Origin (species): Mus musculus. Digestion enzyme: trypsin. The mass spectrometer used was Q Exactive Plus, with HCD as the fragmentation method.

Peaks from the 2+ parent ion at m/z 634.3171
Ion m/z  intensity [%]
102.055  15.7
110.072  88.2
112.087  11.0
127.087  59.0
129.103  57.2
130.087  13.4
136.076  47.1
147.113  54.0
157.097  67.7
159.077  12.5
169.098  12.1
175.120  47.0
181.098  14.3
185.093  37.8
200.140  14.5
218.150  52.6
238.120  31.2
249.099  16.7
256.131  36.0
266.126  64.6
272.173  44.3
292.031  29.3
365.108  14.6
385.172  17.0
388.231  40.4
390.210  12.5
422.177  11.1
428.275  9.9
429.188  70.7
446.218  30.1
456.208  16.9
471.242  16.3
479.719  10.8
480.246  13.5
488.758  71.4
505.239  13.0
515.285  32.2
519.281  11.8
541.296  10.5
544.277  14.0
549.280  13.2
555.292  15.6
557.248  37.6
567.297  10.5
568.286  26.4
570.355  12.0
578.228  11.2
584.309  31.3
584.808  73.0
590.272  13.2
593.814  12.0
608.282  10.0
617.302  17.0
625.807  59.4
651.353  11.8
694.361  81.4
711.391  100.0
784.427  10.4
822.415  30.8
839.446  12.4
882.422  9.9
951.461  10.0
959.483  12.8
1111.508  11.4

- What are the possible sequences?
  YQHQPGERPR
P(correct): 99%

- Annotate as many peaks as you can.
  102.055 E immonium, 110.072 H immonium, 112.087 R-NH3 immonium, 136.076 Y immonium, 175.120 y1, 272.173 y2, 428.275 y3, 429.188 b3, 480.246 y8-NH3++, 488.758 y8++, 544.277 y9-NH3++, 557.248 b4, 625.807 precursor-NH3++, 694.361 y6-NH3, 711.391 y6, 822.415 y7-NH3, 839.446 y7, 959.483 y8-NH3

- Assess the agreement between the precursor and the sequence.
  Computed m/z 634.3182, giving -1.7 ppm error.

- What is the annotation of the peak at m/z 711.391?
  m/z: 711.391 | Ion: y6 | Description: the last 6 residues (PGERPR), charge 1+